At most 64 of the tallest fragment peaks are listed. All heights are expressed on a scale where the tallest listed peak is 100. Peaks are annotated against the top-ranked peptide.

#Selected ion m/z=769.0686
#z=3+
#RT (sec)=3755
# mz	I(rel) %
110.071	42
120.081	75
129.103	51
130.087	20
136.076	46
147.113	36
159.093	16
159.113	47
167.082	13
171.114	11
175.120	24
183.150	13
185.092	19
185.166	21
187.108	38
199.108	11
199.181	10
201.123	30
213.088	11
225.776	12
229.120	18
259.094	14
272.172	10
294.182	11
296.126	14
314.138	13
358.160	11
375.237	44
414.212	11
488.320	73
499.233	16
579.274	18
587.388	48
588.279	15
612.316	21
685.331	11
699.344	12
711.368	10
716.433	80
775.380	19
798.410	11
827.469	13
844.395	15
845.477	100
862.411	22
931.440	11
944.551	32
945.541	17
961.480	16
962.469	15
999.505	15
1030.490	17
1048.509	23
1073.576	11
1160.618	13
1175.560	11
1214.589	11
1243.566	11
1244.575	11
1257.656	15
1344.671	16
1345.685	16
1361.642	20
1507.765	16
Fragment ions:
375.237,y3 +SRL
488.320,y4 +I
587.388,y5 +V
716.433,y6 +E
845.477,y7 +E
944.551,y8 +V
1073.576,y9 +E
1160.618,y10 +S
1257.656,y11 +P
1507.765,y13 +YS
187.108,b2 +VS
685.331,b6
798.410,b7 +L
961.480,b8 +Y
1048.509,b9 +S
1361.642,b12 +PSE
827.469,y7-H2O
1030.490,b9-H2O
1214.589,b11-H2O
159.113,a2
167.082,SP-H2O internal
171.114,PT-CO internal
185.092,SP internal
199.108,PT internal
201.123,IS internal
229.120,EV internal
259.094,EE internal
296.126,PSE-H2O internal
314.138,PSE internal
358.160,EVE internal
414.212,YHL internal
499.233,PTYH internal
612.316,PTYHL internal
775.380,PTYHLY internal
110.071,immonium H
136.076,immonium Y
Shortlist:
  VSPTYHLYSPSEVEEVISRL (90%)
PTMs: none; Chemical formula: C104H161N25O34; Monoisotopic mass: 2304.1638 Da; Precursor mass error: +8.8 ppm; Cleavages seen: 13 of 19; Measured neutral mass: 2304.184 Da

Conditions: The protein sample was treated with trypsin for digestion. The fragments were produced by HCD.